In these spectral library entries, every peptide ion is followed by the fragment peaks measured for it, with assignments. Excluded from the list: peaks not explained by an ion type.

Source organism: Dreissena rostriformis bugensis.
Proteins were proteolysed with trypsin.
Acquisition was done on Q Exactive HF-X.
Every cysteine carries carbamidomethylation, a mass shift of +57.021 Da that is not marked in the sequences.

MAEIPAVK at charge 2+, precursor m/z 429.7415
m/z 102.055 rel_int 15 assignment immonium E
m/z 104.053 rel_int 64 assignment immonium M
m/z 129.102 rel_int 100 assignment y1-H2O
m/z 130.087 rel_int 20 assignment y1-NH3
m/z 147.113 rel_int 38 assignment y1
m/z 175.091 rel_int 49 assignment a2
m/z 203.085 rel_int 26 assignment b2
m/z 246.181 rel_int 20 assignment y2
m/z 268.166 rel_int 22 assignment internal PAV
m/z 414.272 rel_int 77 assignment y4
m/z 527.354 rel_int 18 assignment y5
m/z 656.397 rel_int 17 assignment y6
m/z 727.436 rel_int 36 assignment y7
How sure: confident, 99%

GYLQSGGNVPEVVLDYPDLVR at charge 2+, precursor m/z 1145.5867
m/z 101.071 rel_int 6 assignment immonium Q
m/z 136.076 rel_int 10 assignment immonium Y
m/z 175.119 rel_int 11 assignment y1
m/z 193.096 rel_int 8 assignment a2
m/z 221.092 rel_int 13 assignment b2
m/z 242.149 rel_int 12 assignment internal LQ
m/z 334.176 rel_int 13 assignment b3
m/z 387.270 rel_int 18 assignment y3
m/z 599.351 rel_int 21 assignment y5
m/z 762.413 rel_int 57 assignment y6
m/z 859.394 rel_int 15 assignment b9-NH3
m/z 876.419 rel_int 17 assignment b9
m/z 877.436 rel_int 21 assignment y7
m/z 1089.596 rel_int 13 assignment y9
m/z 1188.661 rel_int 7 assignment y10
m/z 1414.758 rel_int 100 assignment y12
m/z 1513.816 rel_int 9 assignment y13
How sure: confident, 99%